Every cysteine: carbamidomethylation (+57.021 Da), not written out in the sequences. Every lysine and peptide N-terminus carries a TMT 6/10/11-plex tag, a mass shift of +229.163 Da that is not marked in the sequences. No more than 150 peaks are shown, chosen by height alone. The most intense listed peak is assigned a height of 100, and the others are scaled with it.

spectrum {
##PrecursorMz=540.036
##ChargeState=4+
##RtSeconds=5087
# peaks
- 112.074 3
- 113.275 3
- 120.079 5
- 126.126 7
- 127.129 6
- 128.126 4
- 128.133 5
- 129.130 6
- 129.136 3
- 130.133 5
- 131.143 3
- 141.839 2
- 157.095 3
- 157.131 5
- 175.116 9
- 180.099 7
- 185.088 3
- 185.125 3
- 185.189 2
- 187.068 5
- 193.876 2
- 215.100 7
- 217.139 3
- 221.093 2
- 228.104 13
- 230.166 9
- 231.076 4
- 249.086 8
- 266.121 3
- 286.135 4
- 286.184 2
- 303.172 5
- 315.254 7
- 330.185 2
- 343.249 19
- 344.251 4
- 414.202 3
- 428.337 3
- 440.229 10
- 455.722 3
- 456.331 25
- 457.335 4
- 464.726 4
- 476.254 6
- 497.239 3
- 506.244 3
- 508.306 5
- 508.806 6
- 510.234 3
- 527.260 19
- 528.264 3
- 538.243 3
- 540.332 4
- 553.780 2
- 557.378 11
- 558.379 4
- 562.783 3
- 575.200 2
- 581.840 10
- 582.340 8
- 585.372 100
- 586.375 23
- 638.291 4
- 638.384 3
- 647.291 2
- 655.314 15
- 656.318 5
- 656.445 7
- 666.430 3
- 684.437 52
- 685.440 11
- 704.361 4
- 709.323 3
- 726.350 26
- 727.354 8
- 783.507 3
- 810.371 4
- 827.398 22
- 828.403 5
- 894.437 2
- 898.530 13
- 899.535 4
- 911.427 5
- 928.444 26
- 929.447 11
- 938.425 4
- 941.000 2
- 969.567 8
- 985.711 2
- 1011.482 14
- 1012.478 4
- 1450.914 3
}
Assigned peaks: y1 (175.116), y2 (303.172), y3 (440.229), y4 (527.260), y5 (655.314), y6 (726.350), y7 (827.398), y7++ (414.202), y8 (928.444), y8++ (464.726), y9++ (538.243), b1 (343.249), b2 (456.331), b3 (585.372), b4 (684.437), b5 (783.507), b6 (898.530), b7 (969.567), y4-NH3 (510.234), y5-NH3 (638.291), y6-NH3 (709.323), y7-NH3 (810.371), y8-NH3 (911.427), y8-H2O++ (455.722), y9-CH4SO (1011.482), y9-CH4SO++ (506.244), b4-H2O (666.430), a1 (315.254), a2 (428.337), a3 (557.378), a4 (656.445), int. AI-CO (157.131), int. AI (185.125), int. DA (187.068), int. VD (215.100), int. M[+15.9949]T-CO (221.093), int. M[+15.9949]T-H2O (231.076), int. M[+15.9949]T (249.086), int. HQ (266.121), int. VDA (286.135), whole tag (230.166), reporter ion (126.126), reporter ion (127.129), reporter ion (128.126), reporter ion (128.133), reporter ion (129.130), reporter ion (129.136), reporter ion (130.133), reporter ion (131.143), b1 isotope (344.251), b2 isotope (457.335), y4 isotope (528.264), a3 isotope (558.379), b3 isotope (586.375), y5 isotope (656.318), b4 isotope (685.440), y6 isotope (727.354), y7 isotope (828.403), b6 isotope (899.535), y8 isotope (929.447), y9-CH4SO isotope (1012.478)
Suggested sequence: IIEVVDAIM[+15.9949]TTAQSHQR (99%)
Elemental formula: C89[13C]4H158N25[15N]O30S
Share of listed intensity explained: 83%
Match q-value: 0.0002

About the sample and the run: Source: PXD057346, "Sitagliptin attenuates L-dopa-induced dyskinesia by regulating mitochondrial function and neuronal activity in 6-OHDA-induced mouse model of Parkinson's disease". Biological source: Mus musculus. Sample details: run type: fraction series; material: striatum; mixed conditions: vehicle + L-dopa and sitagliptin + L-dopa; fraction: fraction 09. Proteins were cut into peptides with trypsin. Spectra were acquired by HCD fragmentation; the instrument was Orbitrap Exploris 240.